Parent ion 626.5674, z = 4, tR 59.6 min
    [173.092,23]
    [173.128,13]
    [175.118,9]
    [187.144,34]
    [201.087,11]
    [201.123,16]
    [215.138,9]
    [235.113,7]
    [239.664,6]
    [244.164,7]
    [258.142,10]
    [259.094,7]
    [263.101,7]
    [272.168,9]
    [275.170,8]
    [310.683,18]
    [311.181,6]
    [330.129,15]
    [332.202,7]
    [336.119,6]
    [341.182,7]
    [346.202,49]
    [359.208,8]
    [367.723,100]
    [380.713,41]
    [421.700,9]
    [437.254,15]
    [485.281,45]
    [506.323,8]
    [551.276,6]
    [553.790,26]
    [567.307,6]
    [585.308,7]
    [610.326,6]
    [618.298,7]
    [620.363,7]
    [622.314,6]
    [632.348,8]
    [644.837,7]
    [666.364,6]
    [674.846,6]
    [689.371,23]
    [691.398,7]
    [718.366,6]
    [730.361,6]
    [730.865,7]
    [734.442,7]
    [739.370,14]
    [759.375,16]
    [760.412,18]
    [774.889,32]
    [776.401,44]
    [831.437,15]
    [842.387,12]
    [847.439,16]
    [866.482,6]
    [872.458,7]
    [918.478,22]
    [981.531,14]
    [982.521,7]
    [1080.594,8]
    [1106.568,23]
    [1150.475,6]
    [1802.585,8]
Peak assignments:
* 275.170 = y2 +QK
* 551.276 = y4 +FE
* 622.314 = y5 +A
* 759.375 = y6 +H
* 872.458 = y7 +I
* 1106.568 = y9 +PH
* 553.790 = y9++
* 610.326 = y10++ +L
* 674.846 = y11++ +E
* 739.370 = y12++ +E
* 774.889 = y13++ +A
* 831.437 = y14++ +L
* 506.323 = b4
* 620.363 = b5 +N
* 310.683 = b5++
* 691.398 = b6 +A
* 346.202 = b6++
* 842.387 = b7 +C[+47.9847]
* 421.700 = b7++
* 258.142 = y2-NH3
* 730.361 = y12-H2O++
* 730.865 = y12-NH3++
* 330.129 = int. AEE
* 336.119 = int. AC[+47.9847]L
Candidate: HRLVNAC[+47.9847]LAEELPHIHAFEQK
How sure: very likely, 90%
Mods: trioxidation on C7
Molecular formula: C109H171N33O33S
Calculated mass: 2502.2438 Da
Share of listed intensity explained: 34%
Bond coverage: 14 of 20
Protein match: BolA-like protein 2 (BOLA2, Q9H3K6)
Residues: 53-73
Organism: Homo sapiens
Precursor neutral mass: 2502.240 Da
Residues the ladder does not order: H1-V4, P13-H14, F18-E19, Q20-K21

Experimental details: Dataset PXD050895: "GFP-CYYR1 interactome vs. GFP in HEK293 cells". Sample from Homo sapiens. Sample conditions: strain: HEK293; material: cell lysate; extract: GFP-Trap affinity pull-down. The digesting enzyme was trypsin. The mass spectrometer used was Q Exactive HF-X, with HCD as the fragmentation method.